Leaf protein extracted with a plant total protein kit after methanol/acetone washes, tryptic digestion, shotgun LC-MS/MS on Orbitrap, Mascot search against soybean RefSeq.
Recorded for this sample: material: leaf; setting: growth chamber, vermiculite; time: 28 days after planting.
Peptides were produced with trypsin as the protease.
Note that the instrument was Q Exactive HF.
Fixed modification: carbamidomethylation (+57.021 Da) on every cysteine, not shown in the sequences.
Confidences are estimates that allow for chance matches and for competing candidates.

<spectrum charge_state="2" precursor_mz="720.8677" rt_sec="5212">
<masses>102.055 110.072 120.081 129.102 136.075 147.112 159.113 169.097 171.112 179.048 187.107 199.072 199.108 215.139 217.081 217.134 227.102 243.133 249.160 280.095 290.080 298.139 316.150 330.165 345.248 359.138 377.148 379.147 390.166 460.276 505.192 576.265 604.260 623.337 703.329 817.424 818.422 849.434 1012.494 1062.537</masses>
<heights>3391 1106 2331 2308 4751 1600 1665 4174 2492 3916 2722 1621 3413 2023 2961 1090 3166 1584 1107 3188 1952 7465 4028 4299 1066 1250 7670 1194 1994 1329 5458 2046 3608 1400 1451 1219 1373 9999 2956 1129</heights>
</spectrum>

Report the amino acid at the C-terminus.
Lysine (K).

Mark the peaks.
y1 (147.112), y3 (345.248), y4 (460.276), y5 (623.337), y7 (849.434), y8 (1012.494), b2 (187.107), b3 (316.150), y1-H2O (129.102), b2-H2O (169.097), b3-H2O (298.139), a2 (159.113), SEL internal (330.165), YPE internal (390.166), PEYD internal (505.192), PEYDV internal (604.260), PEYDVV internal (703.329), Imm-E (102.055), Imm-Y (136.075)

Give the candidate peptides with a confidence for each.
VSELYPEYDVVK [secure]

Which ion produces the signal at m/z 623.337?
m/z 623.337 is identified as y5, representing the last 5 residues (YDVVK), charge 1+.

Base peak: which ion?
Ion y7 is the peak at m/z 849.434: the last 7 residues (PEYDVVK), charge 1+.